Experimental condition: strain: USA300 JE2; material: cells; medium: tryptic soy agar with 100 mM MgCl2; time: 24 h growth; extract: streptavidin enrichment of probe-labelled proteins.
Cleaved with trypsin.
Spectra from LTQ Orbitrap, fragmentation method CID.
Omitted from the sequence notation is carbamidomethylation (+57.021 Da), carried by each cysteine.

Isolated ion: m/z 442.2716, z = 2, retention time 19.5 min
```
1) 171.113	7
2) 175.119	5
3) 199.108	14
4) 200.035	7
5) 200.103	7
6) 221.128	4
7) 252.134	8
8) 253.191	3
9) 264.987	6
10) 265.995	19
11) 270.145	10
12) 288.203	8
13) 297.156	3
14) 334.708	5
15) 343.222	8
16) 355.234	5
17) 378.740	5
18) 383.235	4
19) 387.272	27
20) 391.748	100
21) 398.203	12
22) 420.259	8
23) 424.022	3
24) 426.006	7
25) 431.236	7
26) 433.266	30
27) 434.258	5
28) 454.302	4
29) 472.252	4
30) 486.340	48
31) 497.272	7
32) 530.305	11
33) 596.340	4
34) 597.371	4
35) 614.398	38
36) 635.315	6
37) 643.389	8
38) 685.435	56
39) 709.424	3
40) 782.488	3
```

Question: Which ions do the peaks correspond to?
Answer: y1+ (175.119), y2+ (288.203), y3+ (387.272), y4+ (486.340), y5+ (614.398), y6+ (685.435), y6++ (343.222), y7+ (782.488), y7++ (391.748), b2+ (199.108), b3+ (270.145), b4+ (398.203), b5+ (497.272), b6+ (596.340), b7+ (709.424), y5-NH3+ (597.371), y6-NH3++ (334.708), y7-NH3++ (383.235), b3-H2O+ (252.134), a2+ (171.113), precursor-H2O++ (433.266), int(AQ) (200.103), int(PAQ) (297.156)

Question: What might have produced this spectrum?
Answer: TPAQVVLR
Estimated confidence: 0.99

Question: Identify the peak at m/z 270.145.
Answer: Identity of m/z 270.145: b3+ - the first 3 residues (TPA), charge 1+.